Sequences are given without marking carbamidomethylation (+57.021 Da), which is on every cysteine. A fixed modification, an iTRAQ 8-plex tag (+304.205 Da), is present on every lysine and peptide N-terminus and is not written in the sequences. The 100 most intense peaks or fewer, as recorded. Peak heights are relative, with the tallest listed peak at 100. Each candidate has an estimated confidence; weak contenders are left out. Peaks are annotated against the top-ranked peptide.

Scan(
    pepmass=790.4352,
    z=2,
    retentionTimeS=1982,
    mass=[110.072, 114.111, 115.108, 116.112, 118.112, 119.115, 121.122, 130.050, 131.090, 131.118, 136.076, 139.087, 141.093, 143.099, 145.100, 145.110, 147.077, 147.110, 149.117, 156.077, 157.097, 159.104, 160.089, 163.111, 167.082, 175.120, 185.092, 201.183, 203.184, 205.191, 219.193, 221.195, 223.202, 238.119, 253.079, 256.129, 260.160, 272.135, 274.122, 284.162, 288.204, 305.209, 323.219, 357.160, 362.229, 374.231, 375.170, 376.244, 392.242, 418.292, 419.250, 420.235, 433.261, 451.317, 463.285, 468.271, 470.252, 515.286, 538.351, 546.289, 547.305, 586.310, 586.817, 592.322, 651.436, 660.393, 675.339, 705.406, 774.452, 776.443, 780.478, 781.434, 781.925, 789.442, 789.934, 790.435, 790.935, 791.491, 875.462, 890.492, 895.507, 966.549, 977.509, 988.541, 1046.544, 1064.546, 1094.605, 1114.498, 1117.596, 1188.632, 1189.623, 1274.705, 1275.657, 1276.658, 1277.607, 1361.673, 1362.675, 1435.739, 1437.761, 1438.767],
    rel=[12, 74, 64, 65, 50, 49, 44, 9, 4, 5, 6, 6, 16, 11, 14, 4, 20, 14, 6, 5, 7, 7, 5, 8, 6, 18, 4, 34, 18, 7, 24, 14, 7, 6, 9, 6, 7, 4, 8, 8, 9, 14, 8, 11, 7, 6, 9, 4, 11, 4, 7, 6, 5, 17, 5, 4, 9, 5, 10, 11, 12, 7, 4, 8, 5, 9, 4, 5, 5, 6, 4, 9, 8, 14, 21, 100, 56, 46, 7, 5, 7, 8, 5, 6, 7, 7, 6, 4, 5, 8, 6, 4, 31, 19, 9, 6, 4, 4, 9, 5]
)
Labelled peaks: 175.120 is y1 +R | 546.289 is y5 | 675.339 is y6 +E | 875.462 is y8 +TV | 988.541 is y9 +L | 1117.596 is y10 +E | 1188.632 is y11 +A | 392.242 is b1 +S | 463.285 is b2 +A | 592.322 is b3 +E | 705.406 is b4 +L | 272.135 is y2-NH3 | 586.310 is y11-NH3²⁺ | 781.434 is precursor-H2O²⁺ | 781.925 is precursor-NH3²⁺ | 790.435 is precursor²⁺ | 114.111 is reporter | 115.108 is reporter | 116.112 is reporter | 118.112 is reporter | 119.115 is reporter | 121.122 is reporter | 586.817 is y11-NH3²⁺ iso1 | 790.935 is precursor²⁺ iso1
First choice: SAELTVEGSINR
Confidence: firm
PTMs: only the fixed ones; Molecular formula: C59[13C]7H114N19[15N]O24; Precursor mass error: +2.4 ppm; Intensity explained: 47%; Bond coverage: 7 of 11; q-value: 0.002; Protein: Muscle M-line assembly protein unc-89 (C7M84_015341, A0A423SR14); Position in protein: 1748-1759; Protein's organism: Penaeus vannamei; Termini: one end was not made by the enzyme; Order not shown by the fragments: T5-V6, G8-N11

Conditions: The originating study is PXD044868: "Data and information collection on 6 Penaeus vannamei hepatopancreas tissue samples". Source species: Penaeus vannamei. Recorded for this sample: material: hepatopancreas; treatment: white spot syndrome virus infection; time: 12 h post infection. Protein digestion was performed with trypsin. Mass spectrometer used: Q Exactive HF.